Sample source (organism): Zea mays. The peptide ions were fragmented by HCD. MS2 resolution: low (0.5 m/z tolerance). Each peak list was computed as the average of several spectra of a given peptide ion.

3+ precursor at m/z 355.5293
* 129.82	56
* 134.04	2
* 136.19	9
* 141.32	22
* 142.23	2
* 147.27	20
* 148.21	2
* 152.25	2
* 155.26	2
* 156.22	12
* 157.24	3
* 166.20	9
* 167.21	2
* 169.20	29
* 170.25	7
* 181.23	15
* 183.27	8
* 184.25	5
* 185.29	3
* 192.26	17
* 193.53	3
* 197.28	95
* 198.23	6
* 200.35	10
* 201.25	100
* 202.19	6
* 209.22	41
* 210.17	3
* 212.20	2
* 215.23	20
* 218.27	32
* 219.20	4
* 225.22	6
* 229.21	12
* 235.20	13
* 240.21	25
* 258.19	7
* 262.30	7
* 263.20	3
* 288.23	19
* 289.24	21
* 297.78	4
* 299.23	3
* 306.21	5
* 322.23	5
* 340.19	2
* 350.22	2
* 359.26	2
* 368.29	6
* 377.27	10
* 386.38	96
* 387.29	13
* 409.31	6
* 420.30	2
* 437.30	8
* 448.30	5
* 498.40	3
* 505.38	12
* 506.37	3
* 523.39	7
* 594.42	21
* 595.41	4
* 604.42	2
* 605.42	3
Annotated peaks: y1 +K (147.27), y2 +A (218.27), y3 +A (289.24), y4 +P (386.38), y5 +H (523.39), y5++ (262.30), y6 +A (594.42), y6++ (297.78), y2-NH3 (201.25), y4-H2O (368.29), b2-H2O (225.22), a2 (215.23), y4 13C (387.29), y6 13C (595.41)
Proposed peptide: EIDIAHPAAK 99%
Chemical formula: C47H77N13O15 | Theoretical neutral mass: 1063.5662 Da | Intensity explained: 40% | Order not fixed by the main ion series: E1-I4